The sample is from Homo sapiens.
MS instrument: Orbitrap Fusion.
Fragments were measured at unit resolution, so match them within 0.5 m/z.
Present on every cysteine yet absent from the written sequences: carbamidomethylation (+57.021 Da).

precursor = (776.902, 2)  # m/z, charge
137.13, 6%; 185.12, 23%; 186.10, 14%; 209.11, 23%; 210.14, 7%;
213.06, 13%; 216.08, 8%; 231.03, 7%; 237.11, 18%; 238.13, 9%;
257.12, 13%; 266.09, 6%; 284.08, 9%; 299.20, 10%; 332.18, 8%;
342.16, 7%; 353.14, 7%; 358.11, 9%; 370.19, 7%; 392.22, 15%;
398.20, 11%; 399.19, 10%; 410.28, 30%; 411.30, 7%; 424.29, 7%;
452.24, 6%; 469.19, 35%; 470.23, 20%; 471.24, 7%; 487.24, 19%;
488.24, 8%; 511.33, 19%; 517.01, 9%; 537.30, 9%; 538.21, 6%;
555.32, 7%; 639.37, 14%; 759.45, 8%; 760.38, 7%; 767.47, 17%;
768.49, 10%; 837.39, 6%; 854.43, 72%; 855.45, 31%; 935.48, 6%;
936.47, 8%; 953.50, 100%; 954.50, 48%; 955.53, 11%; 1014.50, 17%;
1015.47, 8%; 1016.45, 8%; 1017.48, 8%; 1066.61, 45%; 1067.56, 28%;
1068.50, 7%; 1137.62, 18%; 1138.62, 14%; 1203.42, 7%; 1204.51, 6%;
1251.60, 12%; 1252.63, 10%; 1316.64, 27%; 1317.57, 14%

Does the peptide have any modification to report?
Yep: a heavy SILAC label on R14.

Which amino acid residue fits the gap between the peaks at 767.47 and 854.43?
Measured gap 86.96 versus residue mass 87.03: a match to serine (S).

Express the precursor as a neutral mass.
1551.789 Da [(m/z − 1.00728) × 2].

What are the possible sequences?
ETANAIVSQQTPQR(+10)
Estimated probability: 99%

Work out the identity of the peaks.
185.12 y1 | 410.28 y3 | 511.33 y4 | 639.37 y5 | 767.47 y6 | 854.43 y7 | 953.50 y8 | 1066.61 y9 | 1137.62 y10 | 1251.60 y11 | 231.03 b2 | 487.24 b5 | 392.22 y3-H2O | 837.39 y7-NH3 | 935.48 y8-H2O | 936.47 y8-NH3 | 213.06 b2-H2O | 284.08 b3-H2O | 398.20 b4-H2O | 469.19 b5-H2O | 1014.50 a10 | 411.30 y3+i | 488.24 b5+i | 768.49 y6+i | 855.45 y7+i | 954.50 y8+i | 1067.56 y9+i | 1138.62 y10+i | 1252.63 y11+i

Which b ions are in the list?
b2 and b5.

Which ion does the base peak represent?
The ion y8 accounts for m/z 953.50: the last 8 residues (VSQQTPQR), charge 1+.

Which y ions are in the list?
y1, y3, y4, y5, y6, y7, y8, y9, y10 and y11.

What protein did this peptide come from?
Replication factor C subunit 3 (RFC3, P40938), residues 257 to 270.